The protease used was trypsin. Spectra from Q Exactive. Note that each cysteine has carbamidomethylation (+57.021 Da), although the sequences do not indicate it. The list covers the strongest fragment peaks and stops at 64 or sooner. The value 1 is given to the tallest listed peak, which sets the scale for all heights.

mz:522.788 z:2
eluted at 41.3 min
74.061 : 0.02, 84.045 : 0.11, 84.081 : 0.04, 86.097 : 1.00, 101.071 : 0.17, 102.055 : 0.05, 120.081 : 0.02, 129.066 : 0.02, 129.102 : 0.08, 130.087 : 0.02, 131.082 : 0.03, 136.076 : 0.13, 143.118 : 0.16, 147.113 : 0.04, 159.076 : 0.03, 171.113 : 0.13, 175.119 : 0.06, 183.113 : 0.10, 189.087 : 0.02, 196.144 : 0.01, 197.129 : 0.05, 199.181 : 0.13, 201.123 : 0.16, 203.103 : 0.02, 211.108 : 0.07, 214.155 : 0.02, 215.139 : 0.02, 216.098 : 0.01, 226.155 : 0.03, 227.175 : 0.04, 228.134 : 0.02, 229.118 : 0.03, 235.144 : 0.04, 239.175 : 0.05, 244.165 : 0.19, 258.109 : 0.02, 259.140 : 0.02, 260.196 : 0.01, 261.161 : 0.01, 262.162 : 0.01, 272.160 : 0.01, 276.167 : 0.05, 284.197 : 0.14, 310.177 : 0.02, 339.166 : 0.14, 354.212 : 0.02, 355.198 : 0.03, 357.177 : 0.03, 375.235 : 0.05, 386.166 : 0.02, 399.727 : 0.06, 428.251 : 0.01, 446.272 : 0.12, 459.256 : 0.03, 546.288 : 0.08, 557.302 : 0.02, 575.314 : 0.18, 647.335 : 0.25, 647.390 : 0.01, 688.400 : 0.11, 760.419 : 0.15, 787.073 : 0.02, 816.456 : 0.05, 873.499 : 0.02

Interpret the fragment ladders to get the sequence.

The precursor ion at m/z 522.788 carries charge 2+, so its neutral mass is 1043.561 Da.

y ladder, read from the C-terminal end, beginning with water plus a proton (19.018):
y1 175.119: +156.101 = R
y2 276.167: +101.048 = T
y3 375.235: +99.068 = V
y4 446.272: +71.037 = A
y5 575.314: +129.042 = E
y6 688.400: +113.086 = L/I
y7 816.456: +128.056 = Q
Whole peptide (MH+) minus the last y ion: 228.11 = a gap that fits D + L/I, or E + V, or M + P (order open)

The b ladder begins at 1.007 (a proton) and is read from the N-terminus:
b2 229.118: +228.111 = a gap that fits D + L/I, or E + V, or M + P (order open)
b3 357.177: +128.059 = Q

Together the steps give <228.111>QLEAVTR, with each open stretch written as its mass. L = Leu or Ile.

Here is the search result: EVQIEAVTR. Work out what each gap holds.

EV accounts for the 228.111 gap (calc. 228.111).
Its calculated mass is 1043.561 Da, and the precursor gives 1043.561.

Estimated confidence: very high
Fragment matches:
| m/z | ion |
|---|---|
| 74.06 | imm(T) |
| 84.05 | imm(E-H2O) |
| 86.10 | imm(L/I) |
| 101.07 | imm(Q) |
| 102.06 | a1 |
| 175.12 | y1 |
| 201.12 | a2 |
| 211.11 | b2-H2O |
| 228.13 | int. VQ |
| 229.12 | b2 |
| 259.14 | y2-NH3 |
| 272.16 | int. AVT |
| 276.17 | y2 |
| 339.17 | b3-H2O |
| 357.18 | b3 |
| 375.24 | y3 |
| 399.73 | y7-H2O++ |
| 446.27 | y4 |
| 557.30 | y5-H2O |
| 575.31 | y5 |
| 688.40 | y6 |
| 816.46 | y7 |
Apparently also in the isolation window: GLIITSSQPK [z=2] - y1 147.11, b2 171.11, y2 244.17, b3 284.20, y4 459.26, y5 546.29, y6 647.34, y7 760.42, y8 873.50